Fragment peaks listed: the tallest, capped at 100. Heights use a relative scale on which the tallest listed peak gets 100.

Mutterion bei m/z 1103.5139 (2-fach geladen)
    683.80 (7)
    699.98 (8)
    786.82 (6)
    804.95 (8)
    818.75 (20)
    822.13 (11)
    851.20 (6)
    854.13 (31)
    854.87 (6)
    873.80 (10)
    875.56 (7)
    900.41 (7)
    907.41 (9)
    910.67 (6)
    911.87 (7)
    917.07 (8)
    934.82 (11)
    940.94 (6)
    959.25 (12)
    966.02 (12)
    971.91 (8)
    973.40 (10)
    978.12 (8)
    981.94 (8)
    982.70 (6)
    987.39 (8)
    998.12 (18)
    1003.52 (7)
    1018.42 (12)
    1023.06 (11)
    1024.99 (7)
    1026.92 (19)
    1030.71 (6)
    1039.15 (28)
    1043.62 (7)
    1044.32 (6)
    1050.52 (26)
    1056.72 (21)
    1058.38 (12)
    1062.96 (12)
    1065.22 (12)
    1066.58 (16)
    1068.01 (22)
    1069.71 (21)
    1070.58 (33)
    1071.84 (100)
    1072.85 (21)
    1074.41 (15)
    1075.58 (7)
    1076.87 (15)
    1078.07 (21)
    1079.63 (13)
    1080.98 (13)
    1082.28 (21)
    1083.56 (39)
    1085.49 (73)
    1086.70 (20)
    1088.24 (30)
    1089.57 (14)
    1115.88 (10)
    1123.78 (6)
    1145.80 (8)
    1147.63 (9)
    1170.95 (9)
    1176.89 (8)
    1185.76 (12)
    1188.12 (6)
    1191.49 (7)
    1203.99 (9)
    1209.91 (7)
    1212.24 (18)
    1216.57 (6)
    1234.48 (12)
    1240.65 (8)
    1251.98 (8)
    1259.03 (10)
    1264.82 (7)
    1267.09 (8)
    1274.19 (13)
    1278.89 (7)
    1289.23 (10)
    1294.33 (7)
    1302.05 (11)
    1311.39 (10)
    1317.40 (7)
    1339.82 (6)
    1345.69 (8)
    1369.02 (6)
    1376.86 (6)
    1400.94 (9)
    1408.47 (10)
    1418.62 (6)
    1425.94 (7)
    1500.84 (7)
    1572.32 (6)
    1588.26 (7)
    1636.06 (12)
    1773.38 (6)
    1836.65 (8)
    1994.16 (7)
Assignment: IVGDDAPGETWHM[Oxidation]VFTTEGK
ID confidence: probable
Modifications: oxidation on M13; Elemental formula: C97H144N24O33S; Monoisotopic mass: 2205.0048 Da; Precursor mass error: +3.8 ppm; Backbone bonds with an ion: 1 of 19
Peak labels: y15++ = 854.13 | y10-NH3 = 1234.48

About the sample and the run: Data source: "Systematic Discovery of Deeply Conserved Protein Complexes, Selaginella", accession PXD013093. Sample species: Selaginella moellendorffii. Experimental condition: run type: fraction series; material: green tissue; extract: native protein extract, size exclusion chromatography; fraction: SEC fraction 06. Digested with trypsin. Instrument | Orbitrap Fusion Lumos. Fragments were measured at unit resolution, so match them within 0.5 m/z.